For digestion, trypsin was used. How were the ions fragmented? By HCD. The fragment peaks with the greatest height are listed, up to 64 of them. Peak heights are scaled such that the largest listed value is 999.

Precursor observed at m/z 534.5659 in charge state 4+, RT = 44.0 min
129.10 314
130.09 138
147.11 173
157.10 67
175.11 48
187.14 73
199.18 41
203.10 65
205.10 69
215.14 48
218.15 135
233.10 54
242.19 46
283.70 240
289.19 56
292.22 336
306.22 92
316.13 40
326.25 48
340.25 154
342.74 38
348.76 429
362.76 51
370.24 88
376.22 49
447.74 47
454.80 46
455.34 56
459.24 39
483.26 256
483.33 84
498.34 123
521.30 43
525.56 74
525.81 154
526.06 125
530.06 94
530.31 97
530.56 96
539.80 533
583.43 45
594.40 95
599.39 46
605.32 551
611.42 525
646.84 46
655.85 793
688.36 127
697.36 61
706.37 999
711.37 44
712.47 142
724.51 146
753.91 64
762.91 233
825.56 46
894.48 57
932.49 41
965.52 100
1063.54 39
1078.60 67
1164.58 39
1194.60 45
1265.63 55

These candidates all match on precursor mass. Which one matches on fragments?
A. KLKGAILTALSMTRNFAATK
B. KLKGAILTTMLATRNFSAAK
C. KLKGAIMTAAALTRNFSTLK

B; KLKGAILTTMLATRNFSAAK. Ion types: b and y; matched: 11 for A, 21 for B and 6 for C.

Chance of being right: 99%
Identified fragments: 129.10 -> y1-H2O, 130.09 -> y1-NH3, 147.11 -> y1, 175.11 -> internal TT-CO, 187.14 -> internal LT-CO, 203.10 -> internal TT, 205.10 -> internal TM-CO, 215.14 -> internal LT, 218.15 -> y2, 233.10 -> internal TM, 242.19 -> b2, 289.19 -> y3, 306.22 -> b6++, 362.76 -> b7++, 370.24 -> internal LKGA, 376.22 -> y4, 447.74 -> y8++, 454.80 -> b9-H2O++, 483.26 -> y9++, 498.34 -> b5, 530.06 -> parent-H2O++++, 530.31 -> parent-NH3++++, 530.56 -> parent-NH3++++ 13C, 539.80 -> y10++, 583.43 -> a6, 594.40 -> b6-NH3, 605.32 -> y11++, 611.42 -> b6, 646.84 -> y12-H2O++, 655.85 -> y12++, 697.36 -> y13-H2O++, 706.37 -> y13++, 724.51 -> b7, 753.91 -> y14-H2O++, 762.91 -> y14++, 825.56 -> b8, 894.48 -> y8, 965.52 -> y9, 1078.60 -> y10